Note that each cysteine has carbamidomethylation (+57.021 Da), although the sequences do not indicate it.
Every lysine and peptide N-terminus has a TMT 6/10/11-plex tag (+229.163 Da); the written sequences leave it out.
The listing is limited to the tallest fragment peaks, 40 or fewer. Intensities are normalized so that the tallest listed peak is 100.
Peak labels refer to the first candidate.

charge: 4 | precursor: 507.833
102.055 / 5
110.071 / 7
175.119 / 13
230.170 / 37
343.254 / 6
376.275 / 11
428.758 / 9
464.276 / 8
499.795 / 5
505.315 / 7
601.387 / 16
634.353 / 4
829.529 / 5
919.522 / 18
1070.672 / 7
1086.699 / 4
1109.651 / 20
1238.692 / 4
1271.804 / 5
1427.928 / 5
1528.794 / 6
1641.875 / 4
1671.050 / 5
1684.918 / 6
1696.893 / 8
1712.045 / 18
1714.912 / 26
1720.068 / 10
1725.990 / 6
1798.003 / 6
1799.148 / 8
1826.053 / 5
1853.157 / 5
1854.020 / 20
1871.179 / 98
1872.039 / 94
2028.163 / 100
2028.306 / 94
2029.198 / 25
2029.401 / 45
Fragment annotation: 376.275 = y(1), 601.387 = y(3), 1086.699 = y(5), 829.529 = b(3), 1070.672 = b(5), 1427.928 = b(6), 2028.306 = precursor, 230.170 = cleaved tag
What it could be:
- NKQLQKPQK (confidence 0.90)
Modifications: only the fixed ones; Cleavages seen: 5 of 8; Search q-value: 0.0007; Protein: Ribosome quality control complex subunit NEMF (NEMF, O60524); Protein positions: 447-455; Neutral mass: 2027.303 Da; Residues whose order the peaks leave open: N1-Q3, P7-Q8

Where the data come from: Sample origin: Homo sapiens. The sample: material: esophageal biopsy; multiplexed: Barrett's esophagus, paired adjacent normal and non-Barrett's control biopsies. Cleaved with trypsin. The peptides were measured on Q Exactive HF-X. Charge deconvolution was applied to those fragments whose charge was readable.